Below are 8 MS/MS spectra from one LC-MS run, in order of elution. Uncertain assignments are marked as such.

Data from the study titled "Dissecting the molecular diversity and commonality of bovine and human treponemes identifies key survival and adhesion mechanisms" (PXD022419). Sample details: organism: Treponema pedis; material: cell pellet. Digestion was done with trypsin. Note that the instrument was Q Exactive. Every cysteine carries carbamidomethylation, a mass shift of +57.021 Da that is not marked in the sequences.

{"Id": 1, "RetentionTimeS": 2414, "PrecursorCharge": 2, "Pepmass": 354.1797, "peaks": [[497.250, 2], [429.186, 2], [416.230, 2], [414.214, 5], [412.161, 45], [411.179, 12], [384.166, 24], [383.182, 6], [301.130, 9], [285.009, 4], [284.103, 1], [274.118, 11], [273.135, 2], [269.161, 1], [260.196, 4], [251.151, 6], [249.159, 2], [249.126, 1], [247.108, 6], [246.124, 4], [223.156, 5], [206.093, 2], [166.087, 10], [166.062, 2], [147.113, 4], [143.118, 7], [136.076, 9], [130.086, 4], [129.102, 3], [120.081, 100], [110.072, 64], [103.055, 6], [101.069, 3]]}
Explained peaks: none
Sequence: no reliable match

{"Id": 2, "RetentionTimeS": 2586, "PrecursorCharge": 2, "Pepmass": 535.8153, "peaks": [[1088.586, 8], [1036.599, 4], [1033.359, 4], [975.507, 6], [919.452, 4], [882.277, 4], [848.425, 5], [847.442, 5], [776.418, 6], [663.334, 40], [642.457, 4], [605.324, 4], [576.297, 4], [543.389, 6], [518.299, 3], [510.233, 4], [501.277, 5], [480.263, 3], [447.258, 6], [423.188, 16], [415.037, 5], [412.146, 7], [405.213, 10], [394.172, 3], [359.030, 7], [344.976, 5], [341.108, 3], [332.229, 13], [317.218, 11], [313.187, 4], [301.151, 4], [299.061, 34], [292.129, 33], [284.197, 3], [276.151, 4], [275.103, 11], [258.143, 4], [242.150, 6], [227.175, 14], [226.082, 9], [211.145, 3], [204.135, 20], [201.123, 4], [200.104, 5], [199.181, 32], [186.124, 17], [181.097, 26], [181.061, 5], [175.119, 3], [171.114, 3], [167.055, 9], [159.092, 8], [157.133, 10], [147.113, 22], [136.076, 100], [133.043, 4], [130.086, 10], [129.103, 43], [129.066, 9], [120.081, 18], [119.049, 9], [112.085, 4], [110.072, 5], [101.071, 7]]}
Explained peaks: 147.113 [y1]; 204.135 [y2]; 317.218 [y3]; 543.389 [y5]; 642.457 [y6]; 129.103 [y1-H2O]; 130.086 [y1-NH3]; 186.124 [y2-H2O]; 226.082 [b2-NH3]; 341.108 [b3-NH3]; 412.146 [b4-NH3]; 510.233 [b5-H2O]; 101.071 [a1]
Sequence: QNDAVLLLGK, fairly high, 90%
Monoisotopic mass: 1069.6132 Da
Explained intensity: 23%
From protein: UDP-N-acetylmuramyl-tripeptide synthetase (murE, S5ZTB0)
Residues: 493-502

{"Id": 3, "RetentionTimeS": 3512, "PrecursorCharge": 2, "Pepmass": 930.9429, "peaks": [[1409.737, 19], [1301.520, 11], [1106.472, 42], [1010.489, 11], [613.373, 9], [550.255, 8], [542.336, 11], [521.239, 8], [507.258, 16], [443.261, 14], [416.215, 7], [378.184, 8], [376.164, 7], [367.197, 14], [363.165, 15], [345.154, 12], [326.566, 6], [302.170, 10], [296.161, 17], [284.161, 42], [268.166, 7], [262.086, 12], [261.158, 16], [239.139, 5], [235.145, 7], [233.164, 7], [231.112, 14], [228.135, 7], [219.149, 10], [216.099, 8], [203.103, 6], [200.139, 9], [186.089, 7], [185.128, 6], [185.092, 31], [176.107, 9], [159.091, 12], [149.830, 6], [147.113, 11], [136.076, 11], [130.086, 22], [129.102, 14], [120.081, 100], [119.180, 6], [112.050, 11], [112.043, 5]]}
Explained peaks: none
Sequence: unidentified

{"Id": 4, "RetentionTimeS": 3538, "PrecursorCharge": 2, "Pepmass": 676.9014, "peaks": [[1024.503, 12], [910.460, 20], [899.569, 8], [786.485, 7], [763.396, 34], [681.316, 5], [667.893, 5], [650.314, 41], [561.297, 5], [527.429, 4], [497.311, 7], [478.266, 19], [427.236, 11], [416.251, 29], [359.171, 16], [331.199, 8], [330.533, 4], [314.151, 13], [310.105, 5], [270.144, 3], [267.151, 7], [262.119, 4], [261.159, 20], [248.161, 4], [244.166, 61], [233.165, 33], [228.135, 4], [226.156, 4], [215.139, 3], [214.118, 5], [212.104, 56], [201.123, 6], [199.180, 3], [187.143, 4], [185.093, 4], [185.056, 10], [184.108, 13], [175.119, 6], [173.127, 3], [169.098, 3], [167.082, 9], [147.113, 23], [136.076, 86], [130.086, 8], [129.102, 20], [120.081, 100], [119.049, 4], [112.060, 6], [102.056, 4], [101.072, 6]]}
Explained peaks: none
Sequence: unknown
Some peaks fit a peptide that may have been co-isolated: DDPNFLGDFSPK (2+), giving 147.113 [y1]; 244.166 [y2]; 331.199 [y3]; 478.266 [y4]; 650.314 [y6]; 763.396 [y7]; 1024.503 [y9]

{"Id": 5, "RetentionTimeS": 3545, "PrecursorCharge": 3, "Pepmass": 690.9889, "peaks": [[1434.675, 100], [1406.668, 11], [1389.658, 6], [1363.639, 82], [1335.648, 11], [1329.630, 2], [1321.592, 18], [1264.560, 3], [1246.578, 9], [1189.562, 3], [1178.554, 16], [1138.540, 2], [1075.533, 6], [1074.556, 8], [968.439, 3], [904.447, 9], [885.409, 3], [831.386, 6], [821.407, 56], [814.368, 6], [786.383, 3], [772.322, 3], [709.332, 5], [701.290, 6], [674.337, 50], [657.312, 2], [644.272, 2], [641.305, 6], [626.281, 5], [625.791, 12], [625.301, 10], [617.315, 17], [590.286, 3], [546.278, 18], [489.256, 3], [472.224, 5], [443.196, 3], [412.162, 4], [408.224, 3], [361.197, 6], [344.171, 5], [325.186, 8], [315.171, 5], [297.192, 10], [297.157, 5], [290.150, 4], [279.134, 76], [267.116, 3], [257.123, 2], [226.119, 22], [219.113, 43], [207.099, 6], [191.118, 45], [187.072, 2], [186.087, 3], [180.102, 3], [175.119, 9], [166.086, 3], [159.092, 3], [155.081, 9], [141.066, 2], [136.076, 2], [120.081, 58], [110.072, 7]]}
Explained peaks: none
Sequence: unassigned

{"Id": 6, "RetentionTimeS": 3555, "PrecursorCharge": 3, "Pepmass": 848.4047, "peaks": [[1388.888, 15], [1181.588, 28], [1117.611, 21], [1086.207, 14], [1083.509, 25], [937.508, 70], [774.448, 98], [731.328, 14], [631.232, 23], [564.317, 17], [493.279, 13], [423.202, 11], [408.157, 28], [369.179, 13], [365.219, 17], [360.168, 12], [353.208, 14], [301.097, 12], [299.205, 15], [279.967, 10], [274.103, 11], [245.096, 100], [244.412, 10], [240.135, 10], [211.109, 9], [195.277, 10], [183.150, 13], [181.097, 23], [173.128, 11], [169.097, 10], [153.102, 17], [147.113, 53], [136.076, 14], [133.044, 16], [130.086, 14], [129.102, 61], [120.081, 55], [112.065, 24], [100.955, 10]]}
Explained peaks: 147.113 [y1]; 365.219 [y3]; 493.279 [y4]; 564.317 [y5]; 774.448 [y7]; 937.508 [y8]; 1181.588 [y10]; 129.102 [y1-H2O]; 130.086 [y1-NH3]; 1117.611 [y10-CH4SO]; 301.097 [b3-H2O]; 631.232 [b6-H2O]; 133.044 [a1]; 169.097 [internal AP]; 245.096 [internal PM(ox)]; 408.157 [internal PM(ox)Y]; 120.081 [imm. F]; 136.076 [imm. Y]
Sequence: CGTVACVCGGIGVAPM(ox)YPIAQAFK, fairly high, 90%
Monoisotopic mass: 2542.1841 Da
Explained intensity: 69%
From protein: Ferredoxin-NADP(+) reductase subunit alpha (TPE_1107, S5ZZD5)
Residues: 99-122

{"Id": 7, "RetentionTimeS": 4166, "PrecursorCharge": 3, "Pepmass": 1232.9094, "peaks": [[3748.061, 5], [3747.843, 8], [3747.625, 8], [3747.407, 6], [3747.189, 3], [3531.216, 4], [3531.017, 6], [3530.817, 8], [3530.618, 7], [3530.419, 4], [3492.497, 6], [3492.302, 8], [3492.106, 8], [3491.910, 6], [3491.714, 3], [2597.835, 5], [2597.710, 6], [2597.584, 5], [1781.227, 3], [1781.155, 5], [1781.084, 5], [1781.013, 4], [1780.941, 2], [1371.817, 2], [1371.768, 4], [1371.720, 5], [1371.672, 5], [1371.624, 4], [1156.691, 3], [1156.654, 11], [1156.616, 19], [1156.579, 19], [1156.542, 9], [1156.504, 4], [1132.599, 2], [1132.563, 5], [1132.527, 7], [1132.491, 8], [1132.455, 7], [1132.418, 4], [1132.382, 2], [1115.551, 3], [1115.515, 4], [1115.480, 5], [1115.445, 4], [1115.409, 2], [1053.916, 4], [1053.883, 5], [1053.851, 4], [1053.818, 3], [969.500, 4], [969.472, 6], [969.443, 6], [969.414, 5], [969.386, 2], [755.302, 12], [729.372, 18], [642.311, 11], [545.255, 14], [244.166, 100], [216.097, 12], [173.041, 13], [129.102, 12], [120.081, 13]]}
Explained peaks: 244.166 [y2]; 545.255 [y5]; 729.372 [y7]; 1156.616 [y11]; 1156.542 [y30^3]; 755.302 [b7]; 969.443 [b9]; 129.102 [y1-H2O]; 1115.480 [b10-NH3]; 120.081 [imm. F]
Sequence: DGGM(ox)IQHITYPDDFM(ox)SQQETTISQIVALADDPK, low, 60%; alternatively anything else, low, 40%

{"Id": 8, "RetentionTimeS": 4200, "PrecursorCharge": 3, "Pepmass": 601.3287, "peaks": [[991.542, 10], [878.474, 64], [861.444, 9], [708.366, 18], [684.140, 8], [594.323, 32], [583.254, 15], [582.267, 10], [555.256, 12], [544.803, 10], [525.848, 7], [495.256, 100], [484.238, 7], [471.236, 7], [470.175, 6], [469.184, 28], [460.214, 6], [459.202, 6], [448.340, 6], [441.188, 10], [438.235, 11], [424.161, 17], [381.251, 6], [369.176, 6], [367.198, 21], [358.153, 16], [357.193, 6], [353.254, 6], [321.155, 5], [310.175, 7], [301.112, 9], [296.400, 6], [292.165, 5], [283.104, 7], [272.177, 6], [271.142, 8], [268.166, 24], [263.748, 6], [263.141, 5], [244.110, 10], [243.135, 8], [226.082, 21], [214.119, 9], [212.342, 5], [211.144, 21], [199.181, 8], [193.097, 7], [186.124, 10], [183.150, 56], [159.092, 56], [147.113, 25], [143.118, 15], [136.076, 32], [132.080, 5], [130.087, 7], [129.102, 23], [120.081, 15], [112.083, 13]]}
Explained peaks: none
Sequence: no reliable match